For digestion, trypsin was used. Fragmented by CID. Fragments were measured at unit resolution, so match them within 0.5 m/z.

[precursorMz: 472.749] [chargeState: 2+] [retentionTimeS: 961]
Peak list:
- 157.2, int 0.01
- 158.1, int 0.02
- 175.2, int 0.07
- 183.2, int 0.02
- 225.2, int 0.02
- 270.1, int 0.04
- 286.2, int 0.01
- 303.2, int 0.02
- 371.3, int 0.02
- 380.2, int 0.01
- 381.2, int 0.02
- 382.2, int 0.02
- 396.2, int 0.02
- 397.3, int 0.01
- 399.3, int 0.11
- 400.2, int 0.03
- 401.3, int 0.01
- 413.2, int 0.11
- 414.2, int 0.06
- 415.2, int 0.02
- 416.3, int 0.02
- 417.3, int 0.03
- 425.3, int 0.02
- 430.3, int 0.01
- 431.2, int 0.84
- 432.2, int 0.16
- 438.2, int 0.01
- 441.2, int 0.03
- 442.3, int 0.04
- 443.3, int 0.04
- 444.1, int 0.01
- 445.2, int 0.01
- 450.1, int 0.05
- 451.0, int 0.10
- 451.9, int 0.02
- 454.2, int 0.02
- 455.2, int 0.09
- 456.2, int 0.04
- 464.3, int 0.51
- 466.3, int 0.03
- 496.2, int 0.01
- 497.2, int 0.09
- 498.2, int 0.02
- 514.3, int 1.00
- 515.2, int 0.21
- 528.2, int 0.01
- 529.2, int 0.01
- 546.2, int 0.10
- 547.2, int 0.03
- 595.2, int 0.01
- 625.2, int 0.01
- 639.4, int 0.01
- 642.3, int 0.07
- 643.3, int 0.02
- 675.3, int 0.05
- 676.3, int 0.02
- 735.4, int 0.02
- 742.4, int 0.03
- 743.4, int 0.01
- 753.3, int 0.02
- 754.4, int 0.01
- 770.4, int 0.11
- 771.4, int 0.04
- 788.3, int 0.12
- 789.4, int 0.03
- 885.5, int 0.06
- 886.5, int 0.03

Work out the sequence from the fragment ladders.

Neutral precursor mass: 943.483 Da, from m/z 472.749 at charge 2+.

From a start of water plus a proton (19.018), the y ions read from the C-terminal end:
y1 175.2: +156.2 = R
y2 303.2: +128.0 = K/Q
y3 431.2: +128.0 = K/Q
y4 546.2: +115.0 = D
y5 675.3: +129.1 = E
y6 788.3: +113.0 = L/I
Between the last y ion and the whole peptide (MH+): 156.2 = R

b series, read from the N-terminus, beginning at a proton (1.007):
b2 270.1: +269.1 = a gap that fits L/I + R (order open)
b3 399.3: +129.2 = E
b4 514.3: +115.0 = D
b5 642.3: +128.0 = K/Q
b6 770.4: +128.1 = K/Q
The gap from the last b ion to the whole peptide (MH+, less water) is 156.1, which corresponds to R

Match = RLEDQQR, mass (calc.) = 943.484 Da. Telling L from I or K from Q takes more than these masses.

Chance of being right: 99%
Peak identities: 175.2 [y1] | 270.1 [b2] | 303.2 [y2] | 399.3 [b3] | 400.2 [b3 iso1] | 413.2 [y3-H2O] | 431.2 [y3] | 432.2 [y3 iso1] | 497.2 [b4-NH3] | 498.2 [b4-NH3 iso1] | 514.3 [b4] | 515.2 [b4 iso1] | 546.2 [y4] | 547.2 [y4 iso1] | 642.3 [b5] | 643.3 [b5 iso1] | 675.3 [y5] | 676.3 [y5 iso1] | 742.4 [a6] | 753.3 [b6-NH3] | 754.4 [b6-NH3 iso1] | 770.4 [b6] | 788.3 [y6] | 789.4 [y6 iso1]